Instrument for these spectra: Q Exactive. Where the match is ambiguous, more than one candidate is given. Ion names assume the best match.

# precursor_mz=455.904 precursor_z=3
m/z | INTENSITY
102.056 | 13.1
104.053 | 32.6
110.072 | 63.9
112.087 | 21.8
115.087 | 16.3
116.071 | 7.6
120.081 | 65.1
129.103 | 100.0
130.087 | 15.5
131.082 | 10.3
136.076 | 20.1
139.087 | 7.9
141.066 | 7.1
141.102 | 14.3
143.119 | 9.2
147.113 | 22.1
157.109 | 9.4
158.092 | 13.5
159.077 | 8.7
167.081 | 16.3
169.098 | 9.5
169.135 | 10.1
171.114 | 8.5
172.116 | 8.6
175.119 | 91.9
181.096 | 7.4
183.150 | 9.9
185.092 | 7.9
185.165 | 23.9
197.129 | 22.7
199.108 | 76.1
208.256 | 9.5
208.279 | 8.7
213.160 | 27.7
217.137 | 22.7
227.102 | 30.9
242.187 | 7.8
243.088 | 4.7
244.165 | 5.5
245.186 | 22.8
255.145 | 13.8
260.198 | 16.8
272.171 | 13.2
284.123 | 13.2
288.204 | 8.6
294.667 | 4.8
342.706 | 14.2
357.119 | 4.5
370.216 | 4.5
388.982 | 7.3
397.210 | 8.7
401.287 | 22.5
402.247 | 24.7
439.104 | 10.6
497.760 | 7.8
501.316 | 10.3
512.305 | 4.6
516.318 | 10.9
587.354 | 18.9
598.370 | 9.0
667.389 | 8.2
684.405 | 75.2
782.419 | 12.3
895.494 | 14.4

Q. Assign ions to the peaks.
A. {"104.053": "immonium M", "112.087": "immonium R-NH3", "157.109": "y1-H2O", "158.092": "y1-NH3", "175.119": "y1", "217.137": "a2", "288.204": "y2", "402.247": "y3", "501.316": "y4", "512.305": "y9-H3PO4++", "598.370": "y5", "667.389": "y6-H3PO4", "782.419": "y7-H3PO4"}

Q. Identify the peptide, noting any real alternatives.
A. MLKLDS[+79.9663]PVNIR, probability 99%

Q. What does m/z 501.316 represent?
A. What appears at m/z 501.316 is y4, namely the last 4 residues (VNIR), charge 1+.

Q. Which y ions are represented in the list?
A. y1, y2, y3, y4 and y5.